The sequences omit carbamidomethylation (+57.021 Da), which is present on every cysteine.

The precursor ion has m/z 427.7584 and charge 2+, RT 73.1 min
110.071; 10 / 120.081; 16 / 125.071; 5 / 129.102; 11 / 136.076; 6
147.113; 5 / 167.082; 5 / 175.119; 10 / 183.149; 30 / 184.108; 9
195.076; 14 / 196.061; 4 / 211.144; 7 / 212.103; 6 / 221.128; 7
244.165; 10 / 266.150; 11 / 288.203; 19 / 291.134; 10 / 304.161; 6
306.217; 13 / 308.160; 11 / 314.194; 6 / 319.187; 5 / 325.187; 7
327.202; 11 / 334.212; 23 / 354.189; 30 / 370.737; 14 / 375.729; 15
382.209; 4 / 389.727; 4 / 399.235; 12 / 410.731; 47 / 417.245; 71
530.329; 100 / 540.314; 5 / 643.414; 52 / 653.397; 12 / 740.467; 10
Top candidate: NPILERL (confident, 99%)
PTMs: none; Formula: C38H67N11O11; Theoretical neutral mass: 853.5022 Da; Precursor error: +0.1 ppm; Share of listed intensity explained: 55%; Backbone bonds with an ion: 5 of 6; Protein match: Syntaxin-binding protein 1 (STXBP1, P61763); Measured neutral mass: 853.502 Da; Specificity: one end was not made by the enzyme
Assignments:
110.071; 10 = n/a / 120.081; 16 = n/a / 125.071; 5 = n/a / 129.102; 11 = n/a / 136.076; 6 = n/a
147.113; 5 = n/a / 167.082; 5 = n/a / 175.119; 10 = n/a / 183.149; 30 = internal PI-CO / 184.108; 9 = a2
195.076; 14 = b2-NH3 / 196.061; 4 = n/a / 211.144; 7 = internal PI / 212.103; 6 = b2 / 221.128; 7 = n/a
244.165; 10 = n/a / 266.150; 11 = n/a / 288.203; 19 = y2 / 291.134; 10 = n/a / 304.161; 6 = n/a
306.217; 13 = n/a / 308.160; 11 = b3-NH3 / 314.194; 6 = n/a / 319.187; 5 = n/a / 325.187; 7 = b3
327.202; 11 = n/a / 334.212; 23 = n/a / 354.189; 30 = n/a / 370.737; 14 = y6²⁺ / 375.729; 15 = n/a
382.209; 4 = n/a / 389.727; 4 = n/a / 399.235; 12 = y3-H2O / 410.731; 47 = n/a / 417.245; 71 = y3
530.329; 100 = y4 / 540.314; 5 = n/a / 643.414; 52 = y5 / 653.397; 12 = n/a / 740.467; 10 = y6

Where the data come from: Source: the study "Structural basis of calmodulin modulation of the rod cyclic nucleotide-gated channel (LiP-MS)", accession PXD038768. The specimen is from Bos taurus. Conditions of this sample: material: rod outer segment membranes. The digest was prepared with trypsin. Which instrument and fragmentation? Orbitrap Exploris 480 and HCD.